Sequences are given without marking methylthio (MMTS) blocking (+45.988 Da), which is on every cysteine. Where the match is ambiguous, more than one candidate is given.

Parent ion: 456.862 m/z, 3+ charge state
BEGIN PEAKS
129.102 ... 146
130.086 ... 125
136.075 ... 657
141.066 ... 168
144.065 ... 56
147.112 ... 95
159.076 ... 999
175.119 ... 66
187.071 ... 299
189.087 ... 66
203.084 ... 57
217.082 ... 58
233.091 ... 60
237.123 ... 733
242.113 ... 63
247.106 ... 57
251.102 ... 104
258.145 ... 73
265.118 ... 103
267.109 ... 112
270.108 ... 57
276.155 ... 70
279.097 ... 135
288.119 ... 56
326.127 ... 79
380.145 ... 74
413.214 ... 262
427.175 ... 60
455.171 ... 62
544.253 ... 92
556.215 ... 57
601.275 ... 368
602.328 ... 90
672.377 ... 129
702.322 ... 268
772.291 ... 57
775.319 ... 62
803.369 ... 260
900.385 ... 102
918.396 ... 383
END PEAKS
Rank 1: DATYDTTGMHEK (prob. 99%)
Modifications: none
Calculated monoisotopic mass: 1367.5663 Da
Bonds covered: 10 of 11
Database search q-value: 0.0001
Taxon: Marchantia polymorpha
Neutral mass: 1367.564 Da
Assignments:
147.112,y(1) +K
276.155,y(2) +E
413.214,y(3) +H
544.253,y(4) +M
601.275,y(5) +G
702.322,y(6) +T
803.369,y(7) +T
918.396,y(8) +D
187.071,b(2) +DA
288.119,b(3) +T
129.102,y(1)-H2O
130.086,y(1)-NH3
258.145,y(2)-H2O
900.385,y(8)-H2O
270.108,b(3)-H2O
159.076,a(2)
189.087,int DT-CO
217.082,int DT
237.123,int TY-CO
247.106,int TY-H2O
251.102,int YD-CO
265.118,int TY
267.109,int HE
279.097,int YD
326.127,int GMH
380.145,int TYD
427.175,int TGMH
455.171,int GMHE
136.075,imm. Y

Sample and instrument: The material is from Marchantia polymorpha. Enzyme used for proteolysis: trypsin. Measured on Orbitrap Exploris 480 (HCD).